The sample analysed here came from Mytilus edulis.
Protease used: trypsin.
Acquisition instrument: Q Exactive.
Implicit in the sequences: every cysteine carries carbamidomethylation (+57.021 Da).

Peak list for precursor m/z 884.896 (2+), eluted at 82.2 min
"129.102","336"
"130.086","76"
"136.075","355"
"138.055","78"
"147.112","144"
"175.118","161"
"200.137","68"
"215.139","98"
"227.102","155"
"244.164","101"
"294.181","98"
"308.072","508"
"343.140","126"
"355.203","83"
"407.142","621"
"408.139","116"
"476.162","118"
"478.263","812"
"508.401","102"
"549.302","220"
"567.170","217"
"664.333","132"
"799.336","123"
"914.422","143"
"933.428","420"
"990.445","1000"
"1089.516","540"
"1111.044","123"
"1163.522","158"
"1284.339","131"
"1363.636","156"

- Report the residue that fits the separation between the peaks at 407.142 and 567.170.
  The spacing comes out at 160.028. That corresponds to cysteine (C) with carbamidomethylation, residue mass 160.031.

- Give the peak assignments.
  y1+ +K at 147.11; y2+ +F at 294.18; y4+ +PS at 478.26; y5+ +A at 549.30; y6+ +D at 664.33; y9+ +PGD at 933.43; y10+ +G at 990.45; y11+ +V at 1089.52; b2+ +M(+15.99)C at 308.07; b3+ +V at 407.14; b4+ +C at 567.17; y1-H2O+ at 129.10; y1-NH3+ at 130.09; b3-CH4SO+ at 343.14

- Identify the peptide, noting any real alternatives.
  M(+15.99)CVCIVGPGDDAPSFK
Certainty: 90%

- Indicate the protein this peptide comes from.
  MYOF (MEDL_10205, A0A8S3QE80), residues 332 to 347; number of other genes with the same peptide: 1.

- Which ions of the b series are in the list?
  b2, b3 and b4.